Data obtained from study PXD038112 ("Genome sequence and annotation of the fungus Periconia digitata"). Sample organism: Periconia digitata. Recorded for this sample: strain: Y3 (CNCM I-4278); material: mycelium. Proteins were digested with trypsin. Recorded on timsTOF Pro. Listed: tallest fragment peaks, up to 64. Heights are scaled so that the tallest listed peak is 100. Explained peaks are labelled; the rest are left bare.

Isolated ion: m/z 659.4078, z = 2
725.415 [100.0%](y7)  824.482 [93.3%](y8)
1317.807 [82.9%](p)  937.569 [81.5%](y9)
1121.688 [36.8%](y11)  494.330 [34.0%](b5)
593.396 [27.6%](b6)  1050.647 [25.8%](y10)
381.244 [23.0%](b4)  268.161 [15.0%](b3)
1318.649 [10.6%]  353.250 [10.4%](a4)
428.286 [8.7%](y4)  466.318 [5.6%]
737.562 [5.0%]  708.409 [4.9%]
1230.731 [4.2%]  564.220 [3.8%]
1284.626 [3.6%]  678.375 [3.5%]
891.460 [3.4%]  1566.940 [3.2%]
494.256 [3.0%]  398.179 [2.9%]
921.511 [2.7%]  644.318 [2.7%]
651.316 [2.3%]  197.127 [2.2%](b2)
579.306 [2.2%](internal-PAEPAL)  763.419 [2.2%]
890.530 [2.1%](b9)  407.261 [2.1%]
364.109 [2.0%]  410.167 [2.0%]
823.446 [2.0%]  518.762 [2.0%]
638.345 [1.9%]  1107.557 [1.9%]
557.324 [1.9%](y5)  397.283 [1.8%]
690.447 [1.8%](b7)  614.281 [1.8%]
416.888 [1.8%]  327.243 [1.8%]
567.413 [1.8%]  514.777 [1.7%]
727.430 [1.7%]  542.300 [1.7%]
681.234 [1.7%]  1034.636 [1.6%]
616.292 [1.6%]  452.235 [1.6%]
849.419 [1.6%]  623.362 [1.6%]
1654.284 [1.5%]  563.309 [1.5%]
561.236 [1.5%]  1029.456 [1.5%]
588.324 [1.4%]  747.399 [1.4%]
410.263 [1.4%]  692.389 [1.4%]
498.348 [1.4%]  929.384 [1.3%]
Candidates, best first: {"PVAIIVPAEPALK": "99%"}
Formula: C63H108N14O16 | Theoretical neutral mass: 1316.8068 Da | Precursor error: -4.3 ppm | Share of listed intensity explained: 83% | Measured neutral mass: 1316.801 Da | Order not fixed by the main ion series: P1-V2, P10-K13